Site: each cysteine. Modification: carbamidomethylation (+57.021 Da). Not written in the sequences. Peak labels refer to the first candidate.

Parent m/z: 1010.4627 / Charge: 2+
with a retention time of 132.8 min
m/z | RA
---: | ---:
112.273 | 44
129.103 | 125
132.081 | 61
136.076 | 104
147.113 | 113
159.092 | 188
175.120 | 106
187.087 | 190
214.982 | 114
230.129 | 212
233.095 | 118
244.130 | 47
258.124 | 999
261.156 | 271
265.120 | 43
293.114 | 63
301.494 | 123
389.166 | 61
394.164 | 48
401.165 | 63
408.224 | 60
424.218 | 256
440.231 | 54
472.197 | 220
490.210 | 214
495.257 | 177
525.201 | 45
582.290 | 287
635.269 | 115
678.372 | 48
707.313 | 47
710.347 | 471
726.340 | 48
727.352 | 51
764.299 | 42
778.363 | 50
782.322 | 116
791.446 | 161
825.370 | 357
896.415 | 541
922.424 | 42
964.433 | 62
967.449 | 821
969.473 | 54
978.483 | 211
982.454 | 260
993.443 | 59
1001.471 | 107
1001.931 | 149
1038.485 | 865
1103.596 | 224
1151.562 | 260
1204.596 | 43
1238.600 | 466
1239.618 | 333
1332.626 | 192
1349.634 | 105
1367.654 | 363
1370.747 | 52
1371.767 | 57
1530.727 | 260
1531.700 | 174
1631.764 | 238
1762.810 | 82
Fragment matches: 129.10 y1-H2O, 136.08 imm(Y), 147.11 y1, 159.09 imm(W), 230.13 a2, 233.10 int. MT, 244.13 y2-NH3, 258.12 b2, 261.16 y2, 265.12 int. TY, 293.11 int. YE, 389.17 b3, 394.16 int. TYE, 424.22 y3, 472.20 b4-H2O, 490.21 b4, 495.26 y4, 525.20 int. MTYE, 582.29 y5, 635.27 b5-H2O, 710.35 y7, 764.30 b6-H2O, 782.32 b6, 825.37 y8, 896.42 y9, 964.43 b8-H2O, 967.45 y10, 1001.47 parent-H2O++, 1001.93 parent-NH3++, 1038.49 y11, 1151.56 y12, 1238.60 y13, 1349.63 y14-H2O, 1367.65 y14, 1530.73 y15, 1631.76 y16, 1762.81 y17
Call: AWMTYESLAAADGASAYNK
Confidence in the match: firm
Modified residues: none
Formula: C89H130N22O30S
Calculated mass: 2018.9044 Da
Explained intensity: 76%
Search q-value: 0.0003
Protein: Retinoblastoma-associated protein (RB1, A0A3Q3AS57)
Position in protein: 58-76
Protein's organism: Gallus gallus
Residues whose order the peaks leave open: A1-W2, G13-A14

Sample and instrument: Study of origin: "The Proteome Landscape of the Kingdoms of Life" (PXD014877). Sample conditions: organism: Gallus gallus; fraction: high-pH fraction 7. Digestion: trypsin. Spectra were recorded on Q Exactive using HCD fragmentation.